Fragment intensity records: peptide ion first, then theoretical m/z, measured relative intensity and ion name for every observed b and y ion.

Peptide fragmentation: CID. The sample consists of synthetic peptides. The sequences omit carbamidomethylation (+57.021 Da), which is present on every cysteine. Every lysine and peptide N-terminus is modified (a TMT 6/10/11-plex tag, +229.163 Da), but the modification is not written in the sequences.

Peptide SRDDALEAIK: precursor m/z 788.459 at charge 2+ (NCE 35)
  (317.202,1) = b1
  (376.276,48) = y1
  (473.303,11) = b2
  (489.360,12) = y2
  (508.764,3) = b7++
  (544.283,6) = b8++
  (560.397,48) = y3
  (588.330,36) = b3
  (600.825,6) = b9++
  (630.361,2) = y9++
  (689.440,11) = y4
  (703.357,93) = b4
  (774.394,7) = b5
  (802.524,8) = y5
  (873.561,100) = y6
  (887.478,8) = b6
  (988.588,44) = y7
  (1016.521,45) = b7
  (1087.558,17) = b8
  (1103.615,19) = y8
  (1200.642,37) = b9

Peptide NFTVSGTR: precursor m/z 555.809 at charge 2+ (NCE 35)
  (175.119,29) = y1
  (260.148,2) = y5++
  (276.167,3) = y2
  (333.188,8) = y3
  (344.213,55) = b1
  (420.220,23) = y4
  (491.282,37) = b2
  (519.289,24) = y5
  (592.329,68) = b3
  (620.336,53) = y6
  (691.398,100) = b4
  (767.405,73) = y7
  (778.430,71) = b5
  (835.451,45) = b6
  (936.499,52) = b7

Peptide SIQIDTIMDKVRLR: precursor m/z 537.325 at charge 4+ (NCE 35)
  (175.119,2) = y1
  (288.203,1) = y2
  (300.882,22) = y5+++
  (317.202,2) = b1
  (339.224,1) = y6+++
  (382.904,2) = y7+++
  (420.599,1) = y8+++
  (430.286,11) = b2
  (444.304,3) = y3
  (450.819,5) = y5++
  (454.281,100) = y9+++
  (492.624,5) = y10+++
  (508.332,3) = y6++
  (530.318,2) = y11+++
  (543.373,3) = y4
  (558.345,20) = b3
  (573.853,10) = y7++
  (620.366,9) = b12+++
  (630.395,9) = y8++
  (658.060,6) = b13+++
  (671.429,5) = b4
  (680.918,18) = y9++
  (738.432,20) = y10++
  (786.456,27) = b5
  (794.974,4) = y11++
  (859.003,1) = y12++
  (887.504,3) = b6
  (1246.655,2) = b9

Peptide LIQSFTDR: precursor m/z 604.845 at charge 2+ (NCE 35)
  (175.119,16) = y1
  (290.146,2) = y2
  (343.254,39) = b1
  (377.180,2) = y6++
  (391.194,2) = y3
  (433.722,2) = y7++
  (456.338,31) = b2
  (538.262,11) = y4
  (584.397,35) = b3
  (625.294,14) = y5
  (671.429,23) = b4
  (753.353,21) = y6
  (818.497,25) = b5
  (866.437,51) = y7
  (919.545,15) = b6
  (1034.572,100) = b7

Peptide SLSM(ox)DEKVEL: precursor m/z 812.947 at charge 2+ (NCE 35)
  (317.202,12) = b1
  (430.286,16) = b2
  (517.318,12) = b3
  (633.344,35) = b7++
  (654.850,2) = y9++
  (664.354,6) = b4
  (682.878,41) = b8++
  (717.471,31) = y4
  (747.400,98) = b9++
  (779.381,49) = b5
  (846.513,100) = y5
  (908.423,14) = b6
  (961.540,12) = y6
  (1108.576,6) = y7
  (1195.608,12) = y8
  (1308.692,8) = y9

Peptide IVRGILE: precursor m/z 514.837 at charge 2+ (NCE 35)
  (148.060,2) = y1
  (261.145,18) = y2
  (328.226,13) = b4++
  (343.254,12) = b1
  (374.229,2) = y3
  (384.768,32) = b5++
  (431.250,2) = y4
  (441.310,100) = b6++
  (442.323,27) = b2
  (587.351,4) = y5
  (598.424,5) = b3
  (655.445,1) = b4
  (686.420,24) = y6
  (768.529,9) = b5
  (881.613,5) = b6

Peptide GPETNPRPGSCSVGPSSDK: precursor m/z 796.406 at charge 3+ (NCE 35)
  (287.192,7) = b1
  (376.276,70) = y1
  (381.713,1) = y5++
  (384.244,1) = b2
  (491.303,22) = y2
  (513.287,26) = b3
  (568.307,1) = b9++
  (578.335,9) = y3
  (611.823,3) = b10++
  (614.335,7) = b4
  (665.367,7) = y4
  (691.838,4) = b11++
  (703.843,12) = y12++
  (728.378,33) = b5
  (762.419,23) = y5
  (781.893,12) = y13++
  (784.888,12) = b13++
  (813.399,7) = b14++
  (819.441,36) = y6
  (825.430,1) = b6
  (887.441,6) = y15++
  (905.441,4) = b16++
  (918.509,9) = y7
  (937.965,25) = y16++
  (948.957,3) = b17++
  (981.531,6) = b7
  (1005.541,9) = y8
  (1006.471,100) = b18++
  (1051.013,23) = y18++
  (1165.572,3) = y9
  (1252.604,1) = y10
  (1406.678,13) = y12
  (1568.769,3) = b13
  (1625.790,1) = b14

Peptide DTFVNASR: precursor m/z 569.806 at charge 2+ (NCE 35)
  (175.119,15) = y1
  (262.151,3) = y2
  (273.653,16) = y5++
  (333.188,7) = y3
  (345.197,56) = b1
  (446.245,20) = b2
  (447.231,13) = y4
  (546.299,20) = y5
  (593.313,73) = b3
  (692.382,77) = b4
  (693.368,30) = y6
  (794.416,100) = y7
  (806.425,66) = b5
  (877.462,54) = b6
  (964.494,47) = b7